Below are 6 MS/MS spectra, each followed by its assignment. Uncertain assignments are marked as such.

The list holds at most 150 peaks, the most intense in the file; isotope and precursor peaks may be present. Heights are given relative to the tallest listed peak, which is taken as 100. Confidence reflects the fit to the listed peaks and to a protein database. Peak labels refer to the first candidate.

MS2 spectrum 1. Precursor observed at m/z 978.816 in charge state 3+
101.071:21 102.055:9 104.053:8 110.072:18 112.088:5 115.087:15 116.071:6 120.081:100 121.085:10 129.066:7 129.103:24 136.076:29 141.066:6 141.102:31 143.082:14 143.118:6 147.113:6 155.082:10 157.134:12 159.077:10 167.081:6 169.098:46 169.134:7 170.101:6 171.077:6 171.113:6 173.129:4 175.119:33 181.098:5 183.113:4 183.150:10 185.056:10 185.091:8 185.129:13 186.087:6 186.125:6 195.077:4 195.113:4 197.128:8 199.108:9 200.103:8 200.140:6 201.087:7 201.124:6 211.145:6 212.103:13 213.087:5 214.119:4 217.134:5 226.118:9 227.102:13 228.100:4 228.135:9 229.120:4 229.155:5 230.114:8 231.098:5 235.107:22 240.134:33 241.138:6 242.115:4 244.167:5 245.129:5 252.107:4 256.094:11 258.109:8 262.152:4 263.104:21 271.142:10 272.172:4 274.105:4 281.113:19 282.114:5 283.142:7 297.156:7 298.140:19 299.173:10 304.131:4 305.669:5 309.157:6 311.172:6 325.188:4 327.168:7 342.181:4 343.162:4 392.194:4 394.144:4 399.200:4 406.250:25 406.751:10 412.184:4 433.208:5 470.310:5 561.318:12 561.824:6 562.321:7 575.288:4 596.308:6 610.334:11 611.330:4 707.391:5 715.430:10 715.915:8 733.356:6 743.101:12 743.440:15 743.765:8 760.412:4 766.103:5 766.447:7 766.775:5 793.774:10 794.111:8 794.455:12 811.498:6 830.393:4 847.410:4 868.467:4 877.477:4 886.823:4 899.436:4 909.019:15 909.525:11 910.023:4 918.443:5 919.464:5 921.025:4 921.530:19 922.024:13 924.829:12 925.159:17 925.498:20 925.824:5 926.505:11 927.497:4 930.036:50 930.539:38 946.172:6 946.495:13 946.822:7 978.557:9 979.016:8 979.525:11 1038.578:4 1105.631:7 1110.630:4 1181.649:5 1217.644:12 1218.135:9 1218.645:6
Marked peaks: y1 at 175.119; y4 at 470.310; y7 at 811.498; y7++ at 406.250; y13++ at 715.430; b2 at 263.104; b3 at 394.144; y7-NH3 at 794.455; y10-NH3 at 1105.631; a2 at 235.107; precursor-H3PO4+++ at 946.172; int(PTGS) at 343.162; immonium M at 104.053; immonium R-NH3 at 112.088; immonium F at 120.081; immonium F M+1 at 121.085; y7++ M+1 at 406.751
First choice: DFMM[Oxidation]S[Phospho]PTGSVISRPPLPVDANRPVVR (25%); or DFM[Oxidation]MS[Phospho]PTGSVISRPPLPVDANRPVVR (15%); or DFMM[Oxidation]SPTGSVIS[Phospho]RPPLPVDANRPVVR (5%)
The site of the modification is ambiguous.
Observed mass: 2933.426 Da

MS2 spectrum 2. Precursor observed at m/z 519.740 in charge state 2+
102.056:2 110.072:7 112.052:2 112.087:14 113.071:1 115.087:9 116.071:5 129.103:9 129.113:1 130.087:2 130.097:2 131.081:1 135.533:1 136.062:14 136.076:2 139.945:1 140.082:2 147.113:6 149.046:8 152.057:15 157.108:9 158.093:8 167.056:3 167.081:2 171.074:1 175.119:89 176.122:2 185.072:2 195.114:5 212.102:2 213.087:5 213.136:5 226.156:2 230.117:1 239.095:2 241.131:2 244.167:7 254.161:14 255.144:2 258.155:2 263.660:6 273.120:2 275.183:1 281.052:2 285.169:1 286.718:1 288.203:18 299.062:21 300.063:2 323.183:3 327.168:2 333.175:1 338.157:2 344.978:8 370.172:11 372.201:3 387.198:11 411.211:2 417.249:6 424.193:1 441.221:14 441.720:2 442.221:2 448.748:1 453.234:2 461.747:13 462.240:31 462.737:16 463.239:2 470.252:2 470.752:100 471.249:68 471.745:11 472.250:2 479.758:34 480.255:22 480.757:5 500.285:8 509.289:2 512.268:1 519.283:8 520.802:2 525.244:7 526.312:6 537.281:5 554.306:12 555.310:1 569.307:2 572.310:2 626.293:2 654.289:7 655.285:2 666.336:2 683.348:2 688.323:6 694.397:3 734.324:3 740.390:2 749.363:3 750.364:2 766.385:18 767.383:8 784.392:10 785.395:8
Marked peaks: y1 at 175.119; y3 at 387.198; y4 at 500.285; b2 at 258.155; b3 at 372.201; y1-H2O at 157.108; y1-NH3 at 158.093; y2-NH3 at 273.120; y3-NH3 at 370.172; y5-H3PO4 at 569.307; y6-H3PO4 at 683.348; y7-H3PO4 at 784.392; b2-NH3 at 241.131; b4-H3PO4 at 441.221; b5-H3PO4 at 554.306; b7-H3PO4 at 766.385; a1 at 129.113; precursor-H3PO4++ at 470.752; int(PD) at 213.087; immonium R-NH3 at 112.087; y1 M+1 at 176.122; b4-H3PO4 M+1 at 442.221; precursor-H3PO4++ M+1 at 471.249; b5-H3PO4 M+1 at 555.310; b7-H3PO4 M+1 at 767.383; y7-H3PO4 M+1 at 785.395
First choice: RTNS[Phospho]LPDR (99%)
Mods: phosphorylation on S4; Protein: Membrane bound cation transporter (NCU00916, V5IRP4); Observed mass: 1037.465 Da; Order taken from the database: R1-T2, P6-D7

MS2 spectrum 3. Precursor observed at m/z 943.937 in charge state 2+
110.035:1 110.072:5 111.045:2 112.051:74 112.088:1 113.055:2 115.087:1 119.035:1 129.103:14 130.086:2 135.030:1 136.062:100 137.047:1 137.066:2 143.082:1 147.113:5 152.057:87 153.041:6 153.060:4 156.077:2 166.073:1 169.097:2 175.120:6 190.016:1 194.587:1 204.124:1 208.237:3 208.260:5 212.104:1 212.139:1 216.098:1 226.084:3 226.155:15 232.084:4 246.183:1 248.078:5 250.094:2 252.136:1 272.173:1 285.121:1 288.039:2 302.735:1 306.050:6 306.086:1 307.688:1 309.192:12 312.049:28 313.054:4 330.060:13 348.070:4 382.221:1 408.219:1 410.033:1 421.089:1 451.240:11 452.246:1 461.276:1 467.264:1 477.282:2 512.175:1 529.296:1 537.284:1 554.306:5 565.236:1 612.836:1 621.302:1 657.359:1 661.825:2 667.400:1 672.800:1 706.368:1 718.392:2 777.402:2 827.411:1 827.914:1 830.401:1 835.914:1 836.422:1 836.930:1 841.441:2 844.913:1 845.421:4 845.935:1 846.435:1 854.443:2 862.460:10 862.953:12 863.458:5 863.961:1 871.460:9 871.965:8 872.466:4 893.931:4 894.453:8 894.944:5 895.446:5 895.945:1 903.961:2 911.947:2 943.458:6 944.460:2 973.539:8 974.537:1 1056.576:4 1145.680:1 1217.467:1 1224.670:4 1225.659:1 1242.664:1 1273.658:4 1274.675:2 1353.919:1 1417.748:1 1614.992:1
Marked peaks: y1 at 147.113; y2 at 246.183; y4 at 461.276; y7 at 706.368; y8 at 777.402; y10 at 973.539; y13++ at 661.825; b5 at 565.236; y1-H2O at 129.103; y1-NH3 at 130.086; y11-H3PO4 at 1056.576; y13-H3PO4 at 1224.670; y13-H3PO4++ at 612.836; y17-NH3++ at 844.913; b5-H3PO4 at 467.264; b13-H3PO4++ at 621.302; y10 M+1 at 974.537
First choice: T[Phospho]GTPKPAT[Phospho]PVAGTSTNVK (60%); or TGT[Phospho]PKPAT[Phospho]PVAGTSTNVK (30%)
The site of the modification is ambiguous.
Protein: Ubiquitin fusion degradation protein (NCU06856, Q1K8J9); Observed mass: 1885.859 Da

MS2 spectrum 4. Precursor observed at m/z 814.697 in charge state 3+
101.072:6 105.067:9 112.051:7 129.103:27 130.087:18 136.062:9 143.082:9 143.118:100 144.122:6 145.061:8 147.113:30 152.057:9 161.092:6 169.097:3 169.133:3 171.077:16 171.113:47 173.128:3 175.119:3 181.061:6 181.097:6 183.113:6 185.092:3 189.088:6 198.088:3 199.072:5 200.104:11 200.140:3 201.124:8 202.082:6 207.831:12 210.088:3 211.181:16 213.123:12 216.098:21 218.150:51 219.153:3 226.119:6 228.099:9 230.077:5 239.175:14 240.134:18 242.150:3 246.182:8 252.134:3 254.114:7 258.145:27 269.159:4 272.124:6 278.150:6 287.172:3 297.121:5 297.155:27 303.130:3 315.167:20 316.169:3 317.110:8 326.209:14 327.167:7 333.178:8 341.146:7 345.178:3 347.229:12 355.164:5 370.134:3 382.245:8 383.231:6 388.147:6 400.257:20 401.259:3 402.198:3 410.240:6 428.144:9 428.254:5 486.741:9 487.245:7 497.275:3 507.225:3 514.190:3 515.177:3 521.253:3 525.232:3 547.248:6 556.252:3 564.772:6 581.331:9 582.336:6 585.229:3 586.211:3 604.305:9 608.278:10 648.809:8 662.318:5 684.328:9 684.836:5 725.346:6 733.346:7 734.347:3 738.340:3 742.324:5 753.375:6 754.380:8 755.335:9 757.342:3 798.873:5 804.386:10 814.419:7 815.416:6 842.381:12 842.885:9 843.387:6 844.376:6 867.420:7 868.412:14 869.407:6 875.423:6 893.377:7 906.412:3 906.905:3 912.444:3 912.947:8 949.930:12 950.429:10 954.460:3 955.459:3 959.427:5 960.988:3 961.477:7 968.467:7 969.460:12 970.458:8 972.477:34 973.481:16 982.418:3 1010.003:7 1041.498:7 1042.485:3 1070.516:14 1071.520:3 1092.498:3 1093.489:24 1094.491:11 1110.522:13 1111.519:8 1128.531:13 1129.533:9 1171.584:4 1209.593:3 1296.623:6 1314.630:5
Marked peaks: y1 at 147.113; y2 at 218.150; y3 at 333.178; y5 at 604.305; y6 at 733.346; y7 at 804.386; y8 at 875.423; y9 at 972.477; y9++ at 486.741; y14++ at 742.324; b2 at 171.113; b3 at 258.145; b4 at 315.167; b5 at 428.254; y1-H2O at 129.103; y1-NH3 at 130.087; y2-H2O at 200.140; y2-NH3 at 201.124; y9-H2O at 954.460; y10-H3PO4 at 1041.498; y10-H3PO4++ at 521.253; y11-H3PO4 at 1128.531; y11-H3PO4++ at 564.772; y13-H3PO4 at 1314.630; b3-H2O at 240.134; b4-H2O at 297.155; b5-H2O at 410.240; b6-H2O at 497.275; a2 at 143.118; a4 at 287.172; a5 at 400.257; int(AA) at 143.082; int(SG) at 145.061; int(PA) at 169.097; int(SQ-H2O) at 198.088; int(SN) at 202.082; int(SQ) at 216.098; int(ND) at 230.077; int(AAE-H2O) at 254.114; int(AAE) at 272.124; int(SQS) at 303.130; int(SND) at 317.110; int(SGLS) at 345.178; int(SNDA) at 388.147; immonium Q at 101.072; a2 M+1 at 144.122; y2 M+1 at 219.153; b4 M+1 at 316.169; a5 M+1 at 401.259; y9++ M+1 at 487.245; y6 M+1 at 734.347; y9-H2O M+1 at 955.459; y9 M+1 at 973.481; y11-H3PO4 M+1 at 1129.533
First choice: GLSGLSQSNDASVSS[Phospho]PAAERDDAK (90%); or GLSGLSQSNDASVS[Phospho]SPAAERDDAK (5%)
The site of the modification is ambiguous.
Mods: phosphorylation on S15; Protein: Translation initiation factor 4E (NCU03717, Q7S7Y2); Observed mass: 2441.069 Da; Order taken from the database: G1-L2, S6-D10, A11-S15, R20-D21

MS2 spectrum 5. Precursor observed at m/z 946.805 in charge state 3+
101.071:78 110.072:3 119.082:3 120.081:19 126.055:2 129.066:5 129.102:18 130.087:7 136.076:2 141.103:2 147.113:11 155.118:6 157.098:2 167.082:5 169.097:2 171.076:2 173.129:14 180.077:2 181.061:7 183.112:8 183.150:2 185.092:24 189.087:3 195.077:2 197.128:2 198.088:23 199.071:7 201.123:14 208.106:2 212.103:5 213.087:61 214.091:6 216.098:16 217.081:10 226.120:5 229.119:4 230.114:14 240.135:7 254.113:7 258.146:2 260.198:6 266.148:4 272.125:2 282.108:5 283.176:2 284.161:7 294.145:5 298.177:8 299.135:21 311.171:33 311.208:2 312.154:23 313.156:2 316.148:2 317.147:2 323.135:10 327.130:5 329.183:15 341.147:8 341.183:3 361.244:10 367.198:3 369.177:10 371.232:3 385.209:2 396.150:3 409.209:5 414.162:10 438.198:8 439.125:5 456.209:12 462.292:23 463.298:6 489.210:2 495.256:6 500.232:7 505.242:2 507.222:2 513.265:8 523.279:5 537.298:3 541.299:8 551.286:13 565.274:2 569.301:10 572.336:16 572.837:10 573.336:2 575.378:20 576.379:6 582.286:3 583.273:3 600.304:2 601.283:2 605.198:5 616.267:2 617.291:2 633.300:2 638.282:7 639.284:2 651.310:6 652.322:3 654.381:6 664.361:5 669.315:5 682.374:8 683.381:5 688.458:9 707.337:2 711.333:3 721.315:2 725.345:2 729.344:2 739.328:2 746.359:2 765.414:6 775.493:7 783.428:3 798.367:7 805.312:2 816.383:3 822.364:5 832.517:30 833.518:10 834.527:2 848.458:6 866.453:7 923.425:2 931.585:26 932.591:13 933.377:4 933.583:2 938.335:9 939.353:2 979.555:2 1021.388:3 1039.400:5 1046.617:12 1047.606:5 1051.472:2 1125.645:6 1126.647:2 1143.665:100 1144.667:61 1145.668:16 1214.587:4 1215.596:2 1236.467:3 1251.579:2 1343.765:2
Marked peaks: y1 at 147.113; y2 at 260.198; y3 at 361.244; y4 at 462.292; y5 at 575.378; y6 at 688.458; y7 at 775.493; y8 at 832.517; y9 at 931.585; y10 at 1046.617; y11 at 1143.665; y11++ at 572.336; b2 at 201.123; b3 at 329.183; b5 at 513.265; b6 at 600.304; y1-H2O at 129.102; y1-NH3 at 130.087; y11-H2O at 1125.645; b2-H2O at 183.112; b3-H2O at 311.171; b3-NH3 at 312.154; b4-NH3 at 409.209; b5-H2O at 495.256; b6-H2O at 582.286; b6-NH3 at 583.273; b7-H3PO4 at 669.315; b9-H2O at 933.377; b10-NH3 at 1021.388; a2 at 173.129; int(VG) at 157.098; int(PS-H2O) at 167.082; int(PS) at 185.092; int(DT-CO) at 189.087; int(SQ-H2O) at 198.088; int(DT-H2O) at 199.071; int(TQ-H2O) at 212.103; int(PD) at 213.087; int(SQ) at 216.098; int(DT) at 217.081; int(QP) at 226.120; int(LD) at 229.119; int(TQ) at 230.114; int(GSI-H2O) at 240.135; int(PSS-H2O) at 254.113; int(GSI) at 258.146; int(PSS) at 272.125; int(SIP) at 298.177; int(TQS-H2O) at 299.135; int(TQS) at 317.147; int(PDVG) at 369.177; int(GSIL) at 371.232; int(PSSL) at 385.209; int(PSSS[Phospho]) at 439.125; int(PDVGS) at 456.209; int(PSSLDT) at 601.283; immonium Q at 101.071; int(PD) M+1 at 214.091; b3-NH3 M+1 at 313.156; y4 M+1 at 463.298; y11++ M+1 at 572.837; y11++ M+2 at 573.336; y5 M+1 at 576.379; y8 M+1 at 833.518; y8 M+2 at 834.527; y9 M+1 at 932.591; y11-H2O M+1 at 1126.647; y11 M+1 at 1144.667; y11 M+2 at 1145.668
First choice: LSQPSSS[Phospho]PSSLDTQSIPDVGSILTTLK (60%); or LSQPSSSPSSLDTQS[Phospho]IPDVGSILTTLK (10%); or LSQPSSSPS[Phospho]SLDTQSIPDVGSILTTLK (10%); or LSQPSS[Phospho]SPSSLDTQSIPDVGSILTTLK (5%)
The site of the modification is ambiguous.
Protein: RNA polymerase II subunit A C-terminal domain phosphatase (NCU09300, V5IL65); Observed mass: 2837.393 Da

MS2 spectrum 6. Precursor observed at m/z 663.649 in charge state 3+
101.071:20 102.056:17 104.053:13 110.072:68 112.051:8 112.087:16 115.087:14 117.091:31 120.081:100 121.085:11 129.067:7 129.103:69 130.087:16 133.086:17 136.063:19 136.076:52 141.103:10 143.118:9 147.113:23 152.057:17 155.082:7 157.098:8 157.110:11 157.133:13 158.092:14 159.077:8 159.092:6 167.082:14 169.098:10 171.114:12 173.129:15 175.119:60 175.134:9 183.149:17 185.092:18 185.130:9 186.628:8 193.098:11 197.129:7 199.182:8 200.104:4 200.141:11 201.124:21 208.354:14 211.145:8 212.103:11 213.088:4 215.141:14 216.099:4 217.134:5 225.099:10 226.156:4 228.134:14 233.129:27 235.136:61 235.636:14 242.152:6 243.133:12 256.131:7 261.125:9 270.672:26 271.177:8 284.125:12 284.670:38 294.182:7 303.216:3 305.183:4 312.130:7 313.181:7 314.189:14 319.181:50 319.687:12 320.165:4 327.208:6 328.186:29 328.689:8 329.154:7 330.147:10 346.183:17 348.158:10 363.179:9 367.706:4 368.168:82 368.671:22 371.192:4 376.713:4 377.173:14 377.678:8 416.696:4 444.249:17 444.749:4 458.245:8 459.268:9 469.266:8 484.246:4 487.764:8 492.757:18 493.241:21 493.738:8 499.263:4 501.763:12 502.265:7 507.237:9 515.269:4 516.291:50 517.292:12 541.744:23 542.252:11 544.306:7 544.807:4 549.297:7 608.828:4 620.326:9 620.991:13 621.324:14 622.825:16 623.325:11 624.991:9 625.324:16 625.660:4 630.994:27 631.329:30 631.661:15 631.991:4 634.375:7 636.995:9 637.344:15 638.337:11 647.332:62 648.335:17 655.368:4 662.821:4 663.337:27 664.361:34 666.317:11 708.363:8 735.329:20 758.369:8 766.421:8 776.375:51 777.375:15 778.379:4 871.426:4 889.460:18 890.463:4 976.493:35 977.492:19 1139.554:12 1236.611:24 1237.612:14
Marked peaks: y1 at 175.119; y3 at 346.183; y4 at 459.268; y5 at 516.291; y6 at 647.332; y7 at 776.375; y8 at 889.460; y9 at 976.493; y10 at 1139.554; y11 at 1236.611; b2++ at 157.110; b4++ at 284.125; b5 at 666.317; b6++ at 377.173; b8++ at 507.237; y1-NH3 at 158.092; y3-NH3 at 329.154; y5-NH3 at 499.263; y7-H2O at 758.369; b4-H3PO4 at 469.266; b4-H3PO4++ at 235.136; b5-H3PO4++ at 284.670; b6-H3PO4 at 655.368; b6-H2O at 735.329; b6-H3PO4++ at 328.186; b6-H2O++ at 368.168; b7-H3PO4++ at 376.713; b7-H2O++ at 416.696; b8-H3PO4++ at 458.245; b9-H3PO4++ at 501.763; b9-H2O++ at 541.744; b11-H3PO4++ at 622.825; precursor-H3PO4+++ at 630.994; int(GL-CO) at 143.118; int(SP-CO) at 157.098; int(SP-H2O) at 167.082; int(GL) at 171.114; int(SL-CO) at 173.129; int(SP) at 185.092; int(SL) at 201.124; int(LE-CO) at 215.141; int(GLG) at 228.134; int(PY-CO) at 233.129; int(LE) at 243.133; int(PY) at 261.125; int(SPY-H2O) at 330.147; int(SPY) at 348.158; immonium E at 102.056; immonium M at 104.053; immonium R-NH3 at 112.087; immonium Y at 136.076; b4-H3PO4++ M+1 at 235.636; b6-H3PO4++ M+1 at 328.689; b6-H2O++ M+1 at 368.671; b6++ M+1 at 377.678; b9-H3PO4++ M+1 at 502.265; y5 M+1 at 517.292; b11-H3PO4++ M+1 at 623.325; precursor-H3PO4+++ M+1 at 631.329; precursor-H3PO4+++ M+2 at 631.661; precursor-H3PO4+++ M+3 at 631.991; y6 M+1 at 648.335; y7 M+1 at 777.375; y7 M+2 at 778.379; y8 M+1 at 890.463; y9 M+1 at 977.492; y11 M+1 at 1237.612
First choice: RRSS[Phospho]VSPYSLEMGLGNR (75%); or RRS[Phospho]SVSPYSLEMGLGNR (25%)
The site of the modification is ambiguous.
Protein: UPF0016 domain-containing protein (NCU01990, Q7SFP1); Observed mass: 1987.925 Da

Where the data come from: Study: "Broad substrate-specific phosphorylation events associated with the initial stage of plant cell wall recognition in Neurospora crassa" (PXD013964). Organism of origin: Neurospora crassa. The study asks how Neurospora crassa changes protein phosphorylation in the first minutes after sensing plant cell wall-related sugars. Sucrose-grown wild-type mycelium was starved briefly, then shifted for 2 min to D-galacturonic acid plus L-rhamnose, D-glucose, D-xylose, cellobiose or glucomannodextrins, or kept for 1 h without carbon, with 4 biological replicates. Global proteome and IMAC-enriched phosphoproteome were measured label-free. Recorded for this sample: strain: FGSC 2489; genotype: wild type; medium: Vogel's salts, pre-grown on 2% sucrose; treatment: D-glucose; dose: 2 mM; time: 2 minute; extract: IMAC phosphopeptide enrichment. Digestion protease: trypsin. MS used: Q Exactive.